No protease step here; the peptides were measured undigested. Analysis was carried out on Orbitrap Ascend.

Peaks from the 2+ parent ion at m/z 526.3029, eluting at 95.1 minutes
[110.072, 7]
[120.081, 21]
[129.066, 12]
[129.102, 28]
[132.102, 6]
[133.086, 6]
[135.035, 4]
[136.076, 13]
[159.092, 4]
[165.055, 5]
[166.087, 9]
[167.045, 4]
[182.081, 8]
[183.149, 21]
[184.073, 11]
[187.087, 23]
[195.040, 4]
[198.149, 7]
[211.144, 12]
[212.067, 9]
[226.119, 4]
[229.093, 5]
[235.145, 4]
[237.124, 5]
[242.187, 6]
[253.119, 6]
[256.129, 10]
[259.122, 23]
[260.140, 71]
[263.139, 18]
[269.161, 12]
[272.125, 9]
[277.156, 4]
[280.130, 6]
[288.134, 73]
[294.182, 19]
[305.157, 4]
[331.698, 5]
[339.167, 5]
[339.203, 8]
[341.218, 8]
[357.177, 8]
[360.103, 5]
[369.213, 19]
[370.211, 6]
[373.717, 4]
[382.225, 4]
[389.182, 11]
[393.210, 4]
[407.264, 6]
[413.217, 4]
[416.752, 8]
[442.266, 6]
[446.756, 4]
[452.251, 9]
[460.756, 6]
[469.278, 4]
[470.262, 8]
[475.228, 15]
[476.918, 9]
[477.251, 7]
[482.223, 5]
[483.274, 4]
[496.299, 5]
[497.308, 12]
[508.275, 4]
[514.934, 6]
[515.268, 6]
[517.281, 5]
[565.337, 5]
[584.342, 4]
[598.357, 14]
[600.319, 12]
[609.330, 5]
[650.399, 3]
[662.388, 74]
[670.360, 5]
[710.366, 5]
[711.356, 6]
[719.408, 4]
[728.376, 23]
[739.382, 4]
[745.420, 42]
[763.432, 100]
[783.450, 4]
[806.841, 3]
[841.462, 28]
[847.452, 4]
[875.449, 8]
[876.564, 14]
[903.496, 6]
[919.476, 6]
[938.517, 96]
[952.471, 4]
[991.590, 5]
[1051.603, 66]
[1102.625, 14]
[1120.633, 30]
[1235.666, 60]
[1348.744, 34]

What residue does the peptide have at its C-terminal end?
The residue is leucine or isoleucine (L/I).

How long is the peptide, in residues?
Residue count: 9.

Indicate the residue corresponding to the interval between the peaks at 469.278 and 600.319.
Spacing 131.041 -> methionine (M), residue mass 131.040.

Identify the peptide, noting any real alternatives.
LPLQMVTHL 99%

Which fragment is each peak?
110.072 is immonium H, 132.102 is y1+, 183.149 is a2+, 211.144 is b2+, 235.145 is y4++, 269.161 is y2+, 370.211 is y3+, 460.756 is b8++, 469.278 is y4+, 600.319 is y5+, 710.366 is y6-H2O+, 711.356 is y6-NH3+, 728.376 is y6+, 783.450 is b7+, 841.462 is y7+, 938.517 is y8+, 1051.603 is parent+

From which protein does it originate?
Galectin-4 (LGALS4, P56470), residues 128 to 136.

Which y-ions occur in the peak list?
y1, y2, y3, y4, y5, y6, y7 and y8.

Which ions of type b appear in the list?
b2, b7 and b8.